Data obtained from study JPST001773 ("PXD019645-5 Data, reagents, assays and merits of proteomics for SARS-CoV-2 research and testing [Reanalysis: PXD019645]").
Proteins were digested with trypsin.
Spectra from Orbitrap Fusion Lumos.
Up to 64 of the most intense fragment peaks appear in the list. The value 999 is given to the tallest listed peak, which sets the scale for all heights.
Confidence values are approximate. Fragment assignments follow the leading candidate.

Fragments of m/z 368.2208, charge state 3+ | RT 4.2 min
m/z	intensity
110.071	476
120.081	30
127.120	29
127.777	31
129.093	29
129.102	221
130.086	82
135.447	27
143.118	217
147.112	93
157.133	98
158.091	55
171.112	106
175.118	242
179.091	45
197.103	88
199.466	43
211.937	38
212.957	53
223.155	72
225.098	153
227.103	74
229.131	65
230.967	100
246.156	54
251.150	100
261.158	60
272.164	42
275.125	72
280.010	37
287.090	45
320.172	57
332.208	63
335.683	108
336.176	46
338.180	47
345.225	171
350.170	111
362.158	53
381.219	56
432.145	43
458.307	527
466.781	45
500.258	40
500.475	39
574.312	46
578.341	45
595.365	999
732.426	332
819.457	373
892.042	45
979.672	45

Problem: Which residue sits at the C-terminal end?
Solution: Arginine [R].

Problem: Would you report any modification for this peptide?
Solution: No, none to report.

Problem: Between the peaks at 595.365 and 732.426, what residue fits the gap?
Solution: The peaks are 137.061 apart, matching histidine (H) with residue mass 137.059.

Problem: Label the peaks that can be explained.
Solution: 175.118: y1; 246.156: y2; 345.225: y3; 458.307: y4; 595.365: y5; 732.426: y6; 819.457: y7; 171.112: b2; 158.091: y1-NH3; 229.131: y2-NH3; 578.341: y5-NH3; 143.118: a2; 197.103: internal SH-CO; 223.155: internal HL-CO; 225.098: internal SH; 251.150: internal HL; 275.125: internal HH; 320.172: internal LSH-H2O; 338.180: internal LSH; 362.158: internal SHH; 110.071: immonium H

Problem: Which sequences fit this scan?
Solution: VALSHHLVAR
Confidence in the match: high, 99%